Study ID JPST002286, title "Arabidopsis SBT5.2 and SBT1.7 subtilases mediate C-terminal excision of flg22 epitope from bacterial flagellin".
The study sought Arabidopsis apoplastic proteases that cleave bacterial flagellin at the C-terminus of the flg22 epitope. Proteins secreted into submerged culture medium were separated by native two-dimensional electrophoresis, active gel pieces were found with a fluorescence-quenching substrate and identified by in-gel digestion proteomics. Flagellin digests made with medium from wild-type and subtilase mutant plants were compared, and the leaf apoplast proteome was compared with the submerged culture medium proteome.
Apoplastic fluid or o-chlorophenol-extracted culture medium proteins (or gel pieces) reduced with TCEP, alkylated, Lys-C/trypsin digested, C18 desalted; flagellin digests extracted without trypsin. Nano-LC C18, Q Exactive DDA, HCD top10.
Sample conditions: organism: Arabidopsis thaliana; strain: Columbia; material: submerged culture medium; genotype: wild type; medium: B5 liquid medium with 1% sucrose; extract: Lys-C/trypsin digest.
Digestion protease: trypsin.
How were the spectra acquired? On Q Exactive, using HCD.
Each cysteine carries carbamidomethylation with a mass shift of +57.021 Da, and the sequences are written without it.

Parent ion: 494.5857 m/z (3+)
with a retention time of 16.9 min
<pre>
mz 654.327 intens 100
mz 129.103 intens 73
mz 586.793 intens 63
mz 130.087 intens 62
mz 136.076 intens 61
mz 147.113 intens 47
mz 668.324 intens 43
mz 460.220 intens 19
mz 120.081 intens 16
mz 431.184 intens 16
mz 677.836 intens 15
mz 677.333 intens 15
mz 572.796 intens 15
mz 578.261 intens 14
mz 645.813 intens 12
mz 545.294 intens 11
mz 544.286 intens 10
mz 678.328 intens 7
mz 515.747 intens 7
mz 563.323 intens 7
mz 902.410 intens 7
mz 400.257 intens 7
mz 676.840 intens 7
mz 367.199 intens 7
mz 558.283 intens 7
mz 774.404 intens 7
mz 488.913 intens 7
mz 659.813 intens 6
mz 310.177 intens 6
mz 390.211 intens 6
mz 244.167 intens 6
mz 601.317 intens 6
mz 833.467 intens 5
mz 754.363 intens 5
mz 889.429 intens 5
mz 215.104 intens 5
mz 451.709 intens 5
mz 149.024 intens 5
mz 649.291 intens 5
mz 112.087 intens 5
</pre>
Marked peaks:
y1 +K 147.113
y2 +Y 310.177
y3 +G 367.199
y5 +PV 563.323
y7 +NR 833.467
b3 +RCN 431.184
b5 +FA 649.291
b7(2+) +NR 460.220
b9(2+) +PV 558.283
b10(2+) +G 586.793
b11(2+) +Y 668.324
y1-H2O 129.103
y1-NH3 130.087
b7-NH3 902.410
b7-NH3(2+) 451.709
b11-NH3(2+) 659.813
p-NH3(3+) 488.913
imm(R-NH3) 112.087
imm(F) 120.081
imm(Y) 136.076
Top candidate: RCNFANRPVGYK (confident, 99%)
Modifications: only the fixed ones; Precursor error: -0.3 ppm; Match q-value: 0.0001; Neutral mass: 1480.735 Da